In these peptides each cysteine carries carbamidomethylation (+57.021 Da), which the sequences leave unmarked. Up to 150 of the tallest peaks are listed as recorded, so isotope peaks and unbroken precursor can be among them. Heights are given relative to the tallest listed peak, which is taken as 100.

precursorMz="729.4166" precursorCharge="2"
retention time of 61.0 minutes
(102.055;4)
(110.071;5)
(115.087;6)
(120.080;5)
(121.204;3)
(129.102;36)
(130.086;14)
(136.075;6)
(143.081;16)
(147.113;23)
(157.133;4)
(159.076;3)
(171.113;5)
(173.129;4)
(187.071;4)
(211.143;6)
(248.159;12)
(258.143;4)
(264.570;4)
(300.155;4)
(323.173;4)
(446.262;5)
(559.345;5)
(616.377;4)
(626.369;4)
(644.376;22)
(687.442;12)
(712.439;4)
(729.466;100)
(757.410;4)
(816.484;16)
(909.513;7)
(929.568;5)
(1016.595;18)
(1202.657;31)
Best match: AAIGESLEKLGLEK (confidence 99%)
PTMs: none; Theoretical neutral mass: 1456.8137 Da; Explained intensity: 52%; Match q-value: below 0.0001
Peak assignments: y1-18 at 129.102, y11 at 1202.657, y1 at 147.113, y9 at 1016.595, y7 at 816.484, b2 at 143.081, y1-17 at 130.086, y6 at 687.442, a2 at 115.087, y8 at 929.568, int. IG at 171.113, y4 at 446.262, y5 at 559.345, int. IGE at 300.155, imm. E at 102.055, y2-18 at 258.143, int. GE at 187.071, int. GE-28 at 159.076

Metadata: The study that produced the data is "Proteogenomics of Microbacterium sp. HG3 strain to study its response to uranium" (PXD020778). organism=Microbacterium sp. Recorded for this sample: strain: HG3. Proteins were subjected to digestion with trypsin. The mass spectrometer was Q Exactive HF.